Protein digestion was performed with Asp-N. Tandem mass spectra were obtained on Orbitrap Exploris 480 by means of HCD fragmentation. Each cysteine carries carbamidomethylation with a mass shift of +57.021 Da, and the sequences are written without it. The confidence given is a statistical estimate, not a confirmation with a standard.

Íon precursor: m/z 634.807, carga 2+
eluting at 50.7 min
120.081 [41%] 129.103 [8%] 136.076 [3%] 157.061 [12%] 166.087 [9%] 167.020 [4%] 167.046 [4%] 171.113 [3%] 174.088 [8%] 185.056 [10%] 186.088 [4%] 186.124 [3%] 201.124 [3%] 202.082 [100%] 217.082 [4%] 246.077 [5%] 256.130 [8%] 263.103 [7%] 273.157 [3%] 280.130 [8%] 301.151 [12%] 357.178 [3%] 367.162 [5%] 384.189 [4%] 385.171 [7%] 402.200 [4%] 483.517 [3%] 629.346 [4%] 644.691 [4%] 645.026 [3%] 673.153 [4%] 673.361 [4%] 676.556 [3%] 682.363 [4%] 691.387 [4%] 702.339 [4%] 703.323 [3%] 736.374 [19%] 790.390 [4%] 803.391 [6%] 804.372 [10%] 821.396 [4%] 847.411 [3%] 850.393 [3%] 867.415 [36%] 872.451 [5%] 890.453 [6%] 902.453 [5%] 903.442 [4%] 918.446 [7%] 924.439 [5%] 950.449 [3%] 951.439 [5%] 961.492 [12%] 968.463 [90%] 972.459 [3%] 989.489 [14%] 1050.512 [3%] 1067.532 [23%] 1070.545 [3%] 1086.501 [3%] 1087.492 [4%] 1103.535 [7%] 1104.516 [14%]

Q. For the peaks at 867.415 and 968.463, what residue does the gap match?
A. Gap: 101.048 | Match: threonine (T) | Residue mass: 101.048

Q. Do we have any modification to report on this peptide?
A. Nope.

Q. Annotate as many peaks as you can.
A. 166.087 [y1], 280.130 [y2], 736.374 [y7], 867.415 [y8], 968.463 [y9], 1067.532 [y10], 202.082 [b2], 301.151 [b3], 402.200 [b4], 790.390 [b7], 847.411 [b8], 918.446 [b9], 989.489 [b10], 1103.535 [b11], 263.103 [y2-NH3], 850.393 [y8-NH3], 950.449 [y9-H2O], 951.439 [y9-NH3], 1050.512 [y10-NH3], 185.056 [b2-NH3], 384.189 [b4-H2O], 385.171 [b4-NH3], 972.459 [b10-NH3], 1086.501 [b11-NH3], 174.088 [a2], 273.157 [a3], 890.453 [a9], 961.492 [a10], 186.088 [int(AN)], 201.124 [int(VT)], 120.081 [F immonium]

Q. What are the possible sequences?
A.
1. SNVTMTRGAANF (near certain)